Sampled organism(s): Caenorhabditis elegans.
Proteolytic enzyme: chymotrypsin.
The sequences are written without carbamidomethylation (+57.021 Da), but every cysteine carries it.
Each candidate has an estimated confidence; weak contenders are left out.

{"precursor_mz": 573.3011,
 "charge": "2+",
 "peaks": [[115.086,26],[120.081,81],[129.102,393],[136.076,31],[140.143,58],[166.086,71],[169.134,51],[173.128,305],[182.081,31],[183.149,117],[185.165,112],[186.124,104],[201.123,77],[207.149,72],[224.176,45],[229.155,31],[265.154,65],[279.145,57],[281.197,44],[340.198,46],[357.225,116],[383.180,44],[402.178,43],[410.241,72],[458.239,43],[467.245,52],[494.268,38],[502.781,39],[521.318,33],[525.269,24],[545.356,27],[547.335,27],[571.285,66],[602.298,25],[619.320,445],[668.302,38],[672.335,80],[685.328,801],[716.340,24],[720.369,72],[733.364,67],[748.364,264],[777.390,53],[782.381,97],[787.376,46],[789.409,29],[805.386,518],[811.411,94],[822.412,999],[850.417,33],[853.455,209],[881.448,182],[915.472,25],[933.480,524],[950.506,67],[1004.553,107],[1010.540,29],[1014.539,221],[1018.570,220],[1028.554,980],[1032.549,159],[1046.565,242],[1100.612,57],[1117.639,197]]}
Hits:
- AIRDDNPVVF - very high, 99%
Modified residues: none; Molecular formula: C51H80N14O16; Precursor mass error: -0.0 ppm; Matched intensity: 19%; Backbone bonds with an ion: 5 of 9; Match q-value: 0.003; Source protein: Pyruvate dehydrogenase E1 component subunit beta, mitochondrial (pdhb-1, O44451); Protein positions: 182-191; Protein's organism: Caenorhabditis elegans; Measured neutral mass: 1144.588 Da; Peptide ends: one end was not made by the enzyme
Interpreted peaks: 685.33 = b(6), 853.46 = a(8), 881.45 = b(8), 782.38 = b(7), 120.08 = F immonium, 672.34 = y(6)-H2O, 410.24 = int NPVV, 166.09 = y(1), 571.29 = b(5), 265.15 = y(2), 383.18 = b(7)-NH3²⁺, 668.30 = b(6)-NH3